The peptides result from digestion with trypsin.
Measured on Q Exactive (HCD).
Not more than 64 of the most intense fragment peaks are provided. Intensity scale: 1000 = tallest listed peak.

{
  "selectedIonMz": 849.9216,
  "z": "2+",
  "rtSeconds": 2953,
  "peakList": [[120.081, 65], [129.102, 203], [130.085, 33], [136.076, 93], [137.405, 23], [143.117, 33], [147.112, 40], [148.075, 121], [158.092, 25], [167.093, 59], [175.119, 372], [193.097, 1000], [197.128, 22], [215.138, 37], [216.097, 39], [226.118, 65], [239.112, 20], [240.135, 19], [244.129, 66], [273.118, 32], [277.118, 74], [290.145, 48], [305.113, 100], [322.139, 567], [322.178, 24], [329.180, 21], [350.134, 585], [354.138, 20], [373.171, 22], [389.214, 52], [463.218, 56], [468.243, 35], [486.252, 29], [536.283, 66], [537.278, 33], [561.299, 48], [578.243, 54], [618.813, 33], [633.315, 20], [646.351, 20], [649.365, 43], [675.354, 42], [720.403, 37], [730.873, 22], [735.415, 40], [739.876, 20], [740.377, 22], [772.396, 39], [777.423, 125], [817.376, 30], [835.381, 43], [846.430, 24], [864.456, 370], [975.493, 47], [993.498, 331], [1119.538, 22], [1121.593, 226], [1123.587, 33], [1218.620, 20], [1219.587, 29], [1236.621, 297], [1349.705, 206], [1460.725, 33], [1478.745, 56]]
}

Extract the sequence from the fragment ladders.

The precursor, m/z 849.9216 with charge state 2+, has neutral mass 1697.829 Da.

y ions, from the C-terminus, starting at water plus a proton (19.018):
y1 175.119: +156.101 = R
y2 290.145: +115.026 = D
y3 389.214: +99.069 = V
y4 536.283: +147.069 = F
y5 649.365: +113.082 = L/I
y6 720.403: +71.038 = A
y7 777.423: +57.020 = G
y8 864.456: +87.033 = S
y9 993.498: +129.042 = E
y10 1121.593: +128.095 = K
y11 1236.621: +115.028 = D
y12 1349.705: +113.084 = L/I
y13 1478.745: +129.040 = E
Delta mass, final y ion to intact peptide (MH+): 220.09 = Y with the terminal +57.02

With a proton (1.007) as the starting point, the b ladder from the N-terminus reads:
b2 350.134: +349.127 = a gap, perhaps W + Y
b3 463.218: +113.084 = L/I
b4 578.243: +115.025 = D
b6 835.381: +257.138 = a gap, perhaps E + K, or R + T

The matching sequence is [+57.0215]-YEIDKESGALFVDR, which has a calculated mass of 1697.826 Da. Telling L from I takes more than these masses.

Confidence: 90%
Labelled peaks:
mz,ion
193.10,a1
350.13,b2
322.14,a2
175.12,y1
864.46,y8
993.50,y9
1236.62,y11
1121.59,y10
1349.71,y12
777.42,y7
136.08,imm Y
244.13,DK internal
536.28,y4
120.08,imm F
463.22,b3
1478.75,y13
578.24,b4
389.21,y3
290.15,y2
561.30,y10++
975.49,y9-H2O
649.37,y5
835.38,b6
675.35,y12++
216.10,SGA internal
720.40,y6
1460.73,y13-H2O
618.81,y11++
273.12,y2-NH3
817.38,b6-H2O
1219.59,y11-NH3
486.25,EIDK internal
158.09,y1-NH3
740.38,y13++ iso1
730.87,y13-H2O++
373.17,DKE internal
329.18,SGAL internal
739.88,y13++
1218.62,y11-H2O